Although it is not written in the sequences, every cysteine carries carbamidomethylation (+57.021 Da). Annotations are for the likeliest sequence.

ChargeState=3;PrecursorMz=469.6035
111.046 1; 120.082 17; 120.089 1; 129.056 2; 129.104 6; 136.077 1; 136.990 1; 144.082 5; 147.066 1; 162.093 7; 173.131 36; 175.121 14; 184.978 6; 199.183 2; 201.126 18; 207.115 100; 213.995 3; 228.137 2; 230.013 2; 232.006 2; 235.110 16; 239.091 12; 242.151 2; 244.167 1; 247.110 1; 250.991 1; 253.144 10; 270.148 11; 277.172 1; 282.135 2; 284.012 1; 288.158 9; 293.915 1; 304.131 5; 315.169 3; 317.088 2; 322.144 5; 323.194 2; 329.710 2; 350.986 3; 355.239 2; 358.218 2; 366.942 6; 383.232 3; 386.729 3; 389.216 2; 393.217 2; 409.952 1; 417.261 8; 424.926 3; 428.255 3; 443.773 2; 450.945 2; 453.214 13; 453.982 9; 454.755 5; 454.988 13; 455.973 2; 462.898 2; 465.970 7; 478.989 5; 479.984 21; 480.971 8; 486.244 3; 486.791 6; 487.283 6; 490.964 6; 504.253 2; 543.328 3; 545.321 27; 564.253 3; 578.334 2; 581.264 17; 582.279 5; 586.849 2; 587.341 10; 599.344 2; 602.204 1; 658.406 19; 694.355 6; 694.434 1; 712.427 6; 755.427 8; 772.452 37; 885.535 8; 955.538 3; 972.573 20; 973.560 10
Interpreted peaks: 658.406 is y5; 329.710 is y5^2; 772.452 is y6 +N; 386.729 is y6^2; 885.535 is y7 +I; 972.573 is y8 +S; 486.791 is y8^2; 543.328 is y9^2 +L; 586.849 is y10^2 +S; 235.110 is b2 +SF; 322.144 is b3 +S; 755.427 is y6-NH3; 955.538 is y8-NH3; 578.334 is y10-NH3^2; 304.131 is b3-H2O; 504.253 is b5-H2O; 207.115 is a2; 120.082 is immonium F
Best match: SFSLSINLQ[Deamidated]KRL
How sure: strong, 85%
Other contenders: none
Chemical formula: C63H107N17O19
Theoretical neutral mass: 1405.7929 Da
Precursor error: -3.0 ppm
Bond coverage: 6 of 11
Protein match: Interferon alpha-8 (IFNA8, P32881)
Location: 174-185
Species: Homo sapiens
Measured neutral mass: 1405.789 Da
Residues the ladder does not order: S1-F2, L8-L12

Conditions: The sample under study is from Homo sapiens. The method of fragmentation was HCD.